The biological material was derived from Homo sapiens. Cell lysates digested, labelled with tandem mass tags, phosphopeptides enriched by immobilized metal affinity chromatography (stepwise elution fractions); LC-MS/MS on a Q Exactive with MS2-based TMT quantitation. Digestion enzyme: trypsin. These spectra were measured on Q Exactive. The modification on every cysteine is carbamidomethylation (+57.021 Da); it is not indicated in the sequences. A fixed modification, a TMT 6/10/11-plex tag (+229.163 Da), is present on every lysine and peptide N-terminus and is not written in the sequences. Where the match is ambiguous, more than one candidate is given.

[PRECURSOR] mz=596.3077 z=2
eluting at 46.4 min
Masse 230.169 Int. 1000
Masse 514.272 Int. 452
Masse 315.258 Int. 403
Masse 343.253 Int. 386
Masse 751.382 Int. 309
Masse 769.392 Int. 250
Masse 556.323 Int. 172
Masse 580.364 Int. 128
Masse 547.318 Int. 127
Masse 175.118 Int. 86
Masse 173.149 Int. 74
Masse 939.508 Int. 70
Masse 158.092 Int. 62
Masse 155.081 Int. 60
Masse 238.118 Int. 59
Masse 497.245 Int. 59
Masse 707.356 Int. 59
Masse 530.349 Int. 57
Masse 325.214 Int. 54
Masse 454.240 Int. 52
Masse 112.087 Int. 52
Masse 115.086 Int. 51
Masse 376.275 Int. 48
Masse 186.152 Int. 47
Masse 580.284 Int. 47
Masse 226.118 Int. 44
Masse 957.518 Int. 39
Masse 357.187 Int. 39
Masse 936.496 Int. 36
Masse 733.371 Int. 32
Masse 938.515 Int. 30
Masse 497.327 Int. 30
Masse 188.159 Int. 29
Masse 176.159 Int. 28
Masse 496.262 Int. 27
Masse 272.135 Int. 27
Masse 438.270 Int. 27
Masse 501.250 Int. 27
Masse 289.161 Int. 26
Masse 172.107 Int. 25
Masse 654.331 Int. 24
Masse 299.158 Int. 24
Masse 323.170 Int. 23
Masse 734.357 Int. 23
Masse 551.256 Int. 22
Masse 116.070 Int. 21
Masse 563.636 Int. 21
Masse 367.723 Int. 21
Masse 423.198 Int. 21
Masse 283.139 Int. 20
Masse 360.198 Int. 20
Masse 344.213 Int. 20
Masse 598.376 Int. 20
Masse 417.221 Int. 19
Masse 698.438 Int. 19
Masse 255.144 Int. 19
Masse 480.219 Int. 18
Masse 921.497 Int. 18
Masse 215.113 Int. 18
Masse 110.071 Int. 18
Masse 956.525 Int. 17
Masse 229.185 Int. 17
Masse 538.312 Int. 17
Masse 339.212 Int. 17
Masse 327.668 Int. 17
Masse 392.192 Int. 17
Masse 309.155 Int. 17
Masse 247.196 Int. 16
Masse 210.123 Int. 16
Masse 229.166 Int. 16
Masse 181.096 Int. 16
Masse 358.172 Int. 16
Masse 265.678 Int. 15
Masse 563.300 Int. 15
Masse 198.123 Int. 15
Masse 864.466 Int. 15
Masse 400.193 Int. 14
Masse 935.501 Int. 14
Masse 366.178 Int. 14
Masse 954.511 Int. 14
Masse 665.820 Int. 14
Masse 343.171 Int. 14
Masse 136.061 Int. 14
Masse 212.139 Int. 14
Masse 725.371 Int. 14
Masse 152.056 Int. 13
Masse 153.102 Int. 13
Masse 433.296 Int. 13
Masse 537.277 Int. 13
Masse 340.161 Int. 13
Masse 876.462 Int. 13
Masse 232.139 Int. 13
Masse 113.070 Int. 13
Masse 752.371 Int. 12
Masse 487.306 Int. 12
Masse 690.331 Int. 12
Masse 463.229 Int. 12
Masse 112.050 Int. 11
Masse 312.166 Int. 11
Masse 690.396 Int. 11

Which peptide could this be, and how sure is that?
IPGT(+79.97)PGAGGR [near certain, 99%]

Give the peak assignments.
112.087 imm(R-NH3) | 155.081 internal-PG | 158.092 y1-NH3 | 175.118 y1 | 215.113 y2-NH3 | 226.118 internal-PGA | 230.169 tag ion | 232.139 y2 | 272.135 y3-NH3 | 283.139 internal-PGAG | 289.161 y3 | 299.158 y7-H3PO4^2 | 315.258 a1 | 327.668 y8-H3PO4^2 | 340.161 internal-PGAGG | 343.171 y4-NH3 | 343.253 b1 | 360.198 y4 | 400.193 y5-NH3 | 417.221 y5 | 497.245 y6-NH3 | 497.327 b3 | 514.272 y6 | 547.318 parent-H3PO4^2 | 580.364 b4-H3PO4 | 654.331 y8-H3PO4 | 751.382 y9-H3PO4

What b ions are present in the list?
b1 and b3.

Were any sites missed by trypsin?
None were missed.